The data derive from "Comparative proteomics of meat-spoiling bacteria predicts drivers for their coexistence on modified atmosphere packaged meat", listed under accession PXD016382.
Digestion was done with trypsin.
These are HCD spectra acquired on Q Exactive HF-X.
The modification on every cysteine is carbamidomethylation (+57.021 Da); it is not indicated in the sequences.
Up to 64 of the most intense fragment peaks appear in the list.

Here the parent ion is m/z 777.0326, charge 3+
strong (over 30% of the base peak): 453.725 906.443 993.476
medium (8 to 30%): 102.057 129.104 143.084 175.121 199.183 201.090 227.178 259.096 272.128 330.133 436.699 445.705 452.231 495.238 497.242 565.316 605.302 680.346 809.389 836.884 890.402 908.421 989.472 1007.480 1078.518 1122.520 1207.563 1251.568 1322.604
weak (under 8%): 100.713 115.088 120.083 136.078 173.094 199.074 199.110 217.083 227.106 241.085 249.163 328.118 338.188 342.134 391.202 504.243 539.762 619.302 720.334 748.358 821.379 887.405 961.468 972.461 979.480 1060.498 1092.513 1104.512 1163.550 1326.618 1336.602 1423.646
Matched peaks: 175.12 is y1 +R, 338.19 is y2 +Y, 452.23 is y3 +N, 565.32 is y4 +L, 680.35 is y5 +D, 809.39 is y6 +E, 906.44 is y7 +P, 453.73 is y7^2, 993.48 is y8 +S, 497.24 is y8^2, 1122.52 is y9 +E, 1251.57 is y10 +E, 1322.60 is y11 +A, 391.20 is b3 +KFD, 605.30 is b5 +DV, 720.33 is b6 +D, 821.38 is b7 +T, 1007.48 is b9 +SV, 504.24 is b9^2, 1078.52 is b10 +A, 539.76 is b10^2, 1207.56 is b11 +E, 1336.60 is b12 +E, 1423.65 is b13 +S, 1104.51 is y9-18, 890.40 is b8-18, 445.71 is b8-18^2, 989.47 is b9-18, 495.24 is b9-18^2, 1060.50 is b10-18, 979.48 is a9, 173.09 is int. AE-28, 199.07 is int. DT-18, 199.11 is int. PE-28, 201.09 is int. AE, 217.08 is int. DT, 227.11 is int. PE, 241.09 is int. EE-18, 259.10 is int. EE, 330.13 is int. DDV, 342.13 is int. PED, 102.06 is E immonium, 120.08 is F immonium, 136.08 is Y immonium
Peptide candidates:
1. KFDDVDTSVAEESPEDLNYR (confident)
Molecular formula: C99H149N25O40 | Observed mass: 2328.076 Da | Order not shown by the fragments: K1-D3, D4-V5, S8-V9
Looks chimeric with: ILYAMNVEGNTAEK (2+, m/z 776.90): 227.18 is b2, 748.36 is y7, 961.47 is y9, 1092.51 is y10, 1163.55 is y11, 1326.62 is y12